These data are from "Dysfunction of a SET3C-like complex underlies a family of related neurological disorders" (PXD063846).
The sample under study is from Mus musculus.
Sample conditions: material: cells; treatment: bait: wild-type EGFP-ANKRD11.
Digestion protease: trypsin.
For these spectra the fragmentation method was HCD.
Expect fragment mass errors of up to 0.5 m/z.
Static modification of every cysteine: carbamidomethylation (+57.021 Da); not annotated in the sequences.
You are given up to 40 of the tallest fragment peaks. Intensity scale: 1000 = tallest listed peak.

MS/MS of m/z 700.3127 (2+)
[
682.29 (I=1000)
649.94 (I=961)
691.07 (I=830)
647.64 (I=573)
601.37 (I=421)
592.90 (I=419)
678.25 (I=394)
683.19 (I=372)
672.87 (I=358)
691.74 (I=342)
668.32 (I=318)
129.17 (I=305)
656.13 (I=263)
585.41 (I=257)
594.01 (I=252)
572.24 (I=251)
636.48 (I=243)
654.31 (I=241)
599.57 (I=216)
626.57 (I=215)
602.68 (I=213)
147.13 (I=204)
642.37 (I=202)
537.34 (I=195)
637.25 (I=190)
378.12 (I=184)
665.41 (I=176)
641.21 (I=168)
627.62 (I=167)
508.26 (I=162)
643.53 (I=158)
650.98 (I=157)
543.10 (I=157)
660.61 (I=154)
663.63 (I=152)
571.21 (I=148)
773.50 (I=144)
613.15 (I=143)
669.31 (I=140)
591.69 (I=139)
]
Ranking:
- TPQCYKEDGSSK - highly likely, 90%
Theoretical neutral mass: 1398.6085 Da | Precursor error: +1.6 ppm | Matched intensity: 27% | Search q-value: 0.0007 | From protein: E3 ubiquitin-protein transferase MAEA (Maea, Q4VC33) | Stretches of unproven order: C4-D8, G9-S11
What each peak is: 147.13 is y1, 378.12 is y4, 537.34 is y9++, 601.37 is y10++, 649.94 is y11++, 129.17 is y1-H2O, 691.07 is precursor-H2O++